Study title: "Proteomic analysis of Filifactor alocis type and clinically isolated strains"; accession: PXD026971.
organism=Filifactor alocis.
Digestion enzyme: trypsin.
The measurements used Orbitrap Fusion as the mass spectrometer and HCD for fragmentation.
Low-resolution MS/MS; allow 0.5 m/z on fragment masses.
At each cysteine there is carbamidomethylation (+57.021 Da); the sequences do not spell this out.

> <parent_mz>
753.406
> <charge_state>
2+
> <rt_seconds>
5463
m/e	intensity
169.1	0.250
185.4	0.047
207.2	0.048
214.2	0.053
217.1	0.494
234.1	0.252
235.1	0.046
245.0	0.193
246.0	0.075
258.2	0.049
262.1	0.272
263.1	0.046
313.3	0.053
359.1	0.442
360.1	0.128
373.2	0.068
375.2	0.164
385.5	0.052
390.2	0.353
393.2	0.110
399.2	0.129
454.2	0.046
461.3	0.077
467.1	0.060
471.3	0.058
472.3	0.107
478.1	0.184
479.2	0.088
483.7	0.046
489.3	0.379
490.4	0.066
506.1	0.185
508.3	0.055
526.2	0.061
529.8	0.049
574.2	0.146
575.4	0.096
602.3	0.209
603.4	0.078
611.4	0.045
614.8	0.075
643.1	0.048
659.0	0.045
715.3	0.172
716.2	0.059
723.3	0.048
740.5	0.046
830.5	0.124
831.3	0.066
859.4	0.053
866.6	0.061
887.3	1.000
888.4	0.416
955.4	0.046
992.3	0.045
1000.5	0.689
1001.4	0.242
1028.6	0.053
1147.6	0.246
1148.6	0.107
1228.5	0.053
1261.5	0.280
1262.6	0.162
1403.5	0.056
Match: LMNFIGDIIVNEK
Reliability: 0.99
Elemental formula: C68H112N16O20S; Monoisotopic mass: 1504.7960 Da; Matched intensity: 69%; Backbone bonds with an ion: 9 of 12; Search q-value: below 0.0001; Source protein: Pyruvate carboxylase (pyc, D6GSB6); Residues: 472-484; Neutral mass: 1504.797 Da; Order taken from the database: L1-M2, N11-K13
Fragment assignments: 390.2 = y3; 489.3 = y4; 602.3 = y5; 715.3 = y6; 830.5 = y7; 887.3 = y8; 1000.5 = y9; 1147.6 = y10; 574.2 = y10²⁺; 1261.5 = y11; 245.0 = b2; 359.1 = b3; 506.1 = b4; 258.2 = y2-H2O; 373.2 = y3-NH3; 471.3 = y4-H2O; 217.1 = a2; 478.1 = a4; 360.1 = b3 M+1; 490.4 = y4 M+1; 603.4 = y5 M+1; 716.2 = y6 M+1; 831.3 = y7 M+1; 888.4 = y8 M+1; 1001.4 = y9 M+1; 1148.6 = y10 M+1; 1262.6 = y11 M+1